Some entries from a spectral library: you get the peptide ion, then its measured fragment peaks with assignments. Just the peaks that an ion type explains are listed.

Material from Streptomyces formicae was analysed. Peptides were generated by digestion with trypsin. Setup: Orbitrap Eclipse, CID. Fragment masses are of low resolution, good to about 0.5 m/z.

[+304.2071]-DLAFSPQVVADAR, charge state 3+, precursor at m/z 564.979
246.17 / 21% = y2
361.14 / 15% = y3
362.10 / 4% = y3 M+1
420.18 / 21% = b1
428.21 / 100% = y8++
432.20 / 21% = y4
471.75 / 34% = y9++
531.27 / 35% = y5
532.75 / 13% = b7++
545.19 / 8% = y10++
559.03 / 8% = p-H2O+++
581.74 / 19% = b8++
604.39 / 29% = b3
605.24 / 9% = b3 M+1
630.34 / 14% = y6
631.37 / 24% = b9++
666.89 / 5% = b10++
724.36 / 3% = b11++
751.40 / 29% = b4
758.36 / 7% = y7
759.19 / 3% = y7 M+1
820.45 / 3% = b5-H2O
837.45 / 2% = y8-H2O
838.43 / 66% = b5
855.42 / 27% = y8
856.38 / 18% = y8 M+1
942.50 / 6% = y9
943.46 / 3% = y9 M+1
1089.48 / 2% = y10
Estimated probability: 0.99

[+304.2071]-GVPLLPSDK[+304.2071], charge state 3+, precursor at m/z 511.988
366.66 / 11% = y4-H2O++
375.69 / 100% = y4++
392.76 / 16% = b5++
451.33 / 3% = y1
566.37 / 2% = y2
671.44 / 9% = b4
672.43 / 5% = b4 M+1
750.46 / 12% = y4
751.41 / 8% = y4 M+1
784.52 / 45% = b5
Estimated probability: 0.99